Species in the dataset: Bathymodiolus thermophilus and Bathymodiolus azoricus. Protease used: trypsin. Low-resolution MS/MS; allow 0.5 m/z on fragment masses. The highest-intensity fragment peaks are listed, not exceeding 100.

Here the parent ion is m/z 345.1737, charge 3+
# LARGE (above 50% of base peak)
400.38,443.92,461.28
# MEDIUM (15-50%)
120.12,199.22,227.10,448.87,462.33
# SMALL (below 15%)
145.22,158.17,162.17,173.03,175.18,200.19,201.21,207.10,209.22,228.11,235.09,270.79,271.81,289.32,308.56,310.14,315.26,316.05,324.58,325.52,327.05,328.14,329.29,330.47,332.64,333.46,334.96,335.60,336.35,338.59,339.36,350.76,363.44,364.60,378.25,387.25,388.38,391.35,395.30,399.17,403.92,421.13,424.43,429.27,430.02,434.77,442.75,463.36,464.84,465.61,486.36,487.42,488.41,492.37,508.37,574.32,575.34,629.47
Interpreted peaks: 175.18 is y1; 492.37 is y4; 315.26 is y5++; 350.76 is y6++; 400.38 is y7++; 443.92 is y8++; 235.09 is b2; 271.81 is b5++; 336.35 is b6++; 430.02 is b8++; 387.25 is b4-H2O; 207.10 is a2; 120.12 is imm F
Possible sequences: {"FSVAHESTR": "firm"}
Calculated mass: 1032.4989 Da
Mass error: +0.4 ppm
Matched intensity: 45%
Order not fixed by the main ion series: S7-T8